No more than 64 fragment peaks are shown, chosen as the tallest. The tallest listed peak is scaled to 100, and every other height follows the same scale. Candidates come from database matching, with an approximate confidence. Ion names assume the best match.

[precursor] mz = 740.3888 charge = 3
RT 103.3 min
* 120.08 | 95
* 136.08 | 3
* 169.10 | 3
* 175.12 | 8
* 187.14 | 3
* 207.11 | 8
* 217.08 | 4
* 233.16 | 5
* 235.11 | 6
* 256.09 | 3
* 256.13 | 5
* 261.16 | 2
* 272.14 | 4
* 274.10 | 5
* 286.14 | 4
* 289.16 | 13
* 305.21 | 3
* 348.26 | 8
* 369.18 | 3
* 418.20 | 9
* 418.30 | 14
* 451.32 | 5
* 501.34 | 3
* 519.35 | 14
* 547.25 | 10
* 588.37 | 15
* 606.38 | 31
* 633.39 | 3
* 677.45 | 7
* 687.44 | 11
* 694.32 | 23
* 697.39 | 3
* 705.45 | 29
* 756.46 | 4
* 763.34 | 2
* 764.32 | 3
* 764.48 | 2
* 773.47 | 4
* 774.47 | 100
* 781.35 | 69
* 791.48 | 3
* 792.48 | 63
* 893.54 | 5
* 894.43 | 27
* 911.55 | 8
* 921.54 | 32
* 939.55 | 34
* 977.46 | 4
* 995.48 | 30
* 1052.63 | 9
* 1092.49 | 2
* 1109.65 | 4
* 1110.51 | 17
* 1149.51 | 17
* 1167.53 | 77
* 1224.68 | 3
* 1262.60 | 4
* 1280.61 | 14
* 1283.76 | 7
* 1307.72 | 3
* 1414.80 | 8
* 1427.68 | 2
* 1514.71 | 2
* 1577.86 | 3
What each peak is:
175.12: y1
289.16: y2
418.20: y3
547.25: y4
694.32: y5
781.35: y6
894.43: y7
995.48: y8
1110.51: y9
1167.53: y10
1280.61: y11
1427.68: y12
1514.71: y13
418.30: b1
519.35: b2
606.38: b3
705.45: b4
792.48: b5
939.55: b6
1052.63: b7
1109.65: b8
1224.68: b9
272.14: y2-NH3
763.34: y6-H2O
764.32: y6-NH3
977.46: y8-H2O
1092.49: y9-H2O
1149.51: y10-H2O
1262.60: y11-H2O
501.34: b2-H2O
588.37: b3-H2O
687.44: b4-H2O
774.47: b5-H2O
921.54: b6-H2O
1307.72: b10-H2O
677.45: a4
764.48: a5
911.55: a6
207.11: internal SF-CO
217.08: internal DT
233.16: internal FL-CO
235.11: internal SF
256.09: internal GDT-H2O
261.16: internal FL
274.10: internal GDT
286.14: internal LGD
120.08: Imm-F
305.21: tag ion
Match: (tmtpro)-LTSVSFLGDTLSFEENR
Match confidence: very strong, 99%
Could also be: nothing close
Modifications: a TMTpro tag on the N-terminus | Formula: C92[13C]7H156N22[15N]2O33 | Error: +0.2 ppm | Explained intensity: 92% | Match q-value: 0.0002 | Precursor neutral mass: 2218.145 Da

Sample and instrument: The sample analysed here came from Rattus norvegicus. Recorded for this sample: material: hippocampus; time: young adult (8 weeks old at start); tmt mix: ethanol gavage and water gavage rats; fraction: 7. The protein sample was treated with trypsin for digestion. Spectra from Q Exactive HF.